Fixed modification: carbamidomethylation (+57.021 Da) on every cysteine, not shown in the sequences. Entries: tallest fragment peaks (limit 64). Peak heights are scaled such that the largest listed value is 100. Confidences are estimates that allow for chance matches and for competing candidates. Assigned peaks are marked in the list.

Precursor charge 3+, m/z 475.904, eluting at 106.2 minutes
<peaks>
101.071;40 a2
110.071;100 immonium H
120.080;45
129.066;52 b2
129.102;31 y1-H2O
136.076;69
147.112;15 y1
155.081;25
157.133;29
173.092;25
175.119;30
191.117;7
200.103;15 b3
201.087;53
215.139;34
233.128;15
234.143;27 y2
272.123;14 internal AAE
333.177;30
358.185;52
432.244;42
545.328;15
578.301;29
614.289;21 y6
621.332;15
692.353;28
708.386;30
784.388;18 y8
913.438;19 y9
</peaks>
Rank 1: GAAEAIEAVAHGDSK, 99%
Mods: none
Elemental formula: C59H96N18O23
Share of listed intensity explained: 38%
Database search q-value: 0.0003
Protein match: Trk system potassium uptake protein TrkA (trkA, Q88RR4)
Organism: Pseudomonas putida
Measured neutral mass: 1424.690 Da

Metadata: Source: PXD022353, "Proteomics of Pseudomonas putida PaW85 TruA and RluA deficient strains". The biological material was derived from Pseudomonas putida KT2440. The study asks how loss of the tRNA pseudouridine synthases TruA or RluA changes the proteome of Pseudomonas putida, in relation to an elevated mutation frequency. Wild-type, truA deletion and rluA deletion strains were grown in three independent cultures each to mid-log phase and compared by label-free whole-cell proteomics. Experimental condition: strain: PaW85 (KT2440 isogenic); material: whole cells; genotype: wild type; medium: M9 glucose + casamino acids; time: mid-log phase. Proteolysis was carried out with trypsin. What were the spectra measured on? LTQ Orbitrap XL.